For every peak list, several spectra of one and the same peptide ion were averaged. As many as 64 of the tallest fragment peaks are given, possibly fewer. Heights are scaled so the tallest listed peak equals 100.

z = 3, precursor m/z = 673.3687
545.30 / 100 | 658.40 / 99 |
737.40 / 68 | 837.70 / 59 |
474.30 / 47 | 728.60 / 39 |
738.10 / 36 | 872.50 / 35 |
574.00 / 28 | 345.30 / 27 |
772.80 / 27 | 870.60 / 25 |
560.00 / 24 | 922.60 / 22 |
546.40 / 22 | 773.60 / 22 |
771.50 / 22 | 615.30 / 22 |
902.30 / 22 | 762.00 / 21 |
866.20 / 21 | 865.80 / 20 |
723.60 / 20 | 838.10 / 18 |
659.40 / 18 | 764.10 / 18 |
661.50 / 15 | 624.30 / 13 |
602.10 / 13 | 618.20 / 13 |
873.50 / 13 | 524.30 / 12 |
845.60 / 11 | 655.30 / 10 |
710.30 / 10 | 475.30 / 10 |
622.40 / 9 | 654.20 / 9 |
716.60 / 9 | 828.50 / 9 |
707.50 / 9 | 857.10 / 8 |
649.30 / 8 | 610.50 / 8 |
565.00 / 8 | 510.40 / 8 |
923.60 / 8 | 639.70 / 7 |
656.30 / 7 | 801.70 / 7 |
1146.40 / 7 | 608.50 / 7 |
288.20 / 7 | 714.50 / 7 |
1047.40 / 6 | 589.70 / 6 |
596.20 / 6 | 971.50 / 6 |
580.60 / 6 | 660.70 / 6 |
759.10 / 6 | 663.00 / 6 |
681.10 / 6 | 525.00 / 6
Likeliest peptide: Q[-17.0265]LLDDHKDVVTLLAEGLR (0.99)
Modifications: cyclisation to pyroglutamate on Q1; Matched intensity: 64%; From protein: Branched-chain alpha-ketoacid dehydrogenase kinase (Bckdk, Q00972); Organism: Rattus norvegicus
Explained peaks: 288.20 = y2, 345.30 = y3, 474.30 = y4, 545.30 = y5, 658.40 = y6, 771.50 = y7, 872.50 = y8, 971.50 = y9, 1047.40 = b9, 524.30 = b9²⁺, 574.00 = b10²⁺, 624.30 = b11²⁺, 681.10 = b12²⁺, 737.40 = b13²⁺, 772.80 = b14²⁺, 837.70 = b15²⁺, 866.20 = b16²⁺, 922.60 = b17²⁺, 565.00 = b10-H2O²⁺, 728.60 = b13-H2O²⁺, 764.10 = b14-H2O²⁺, 828.50 = b15-H2O²⁺, 857.10 = b16-H2O²⁺, 615.30 = b11-H2O²⁺ or b17³⁺, 475.30 = y4+i, 546.40 = y5+i, 659.40 = y6+i, 873.50 = y8+i

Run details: The sample material stems from Rattus norvegicus. Peptide fragmentation: CID. Expect fragment mass errors of up to 0.5 m/z.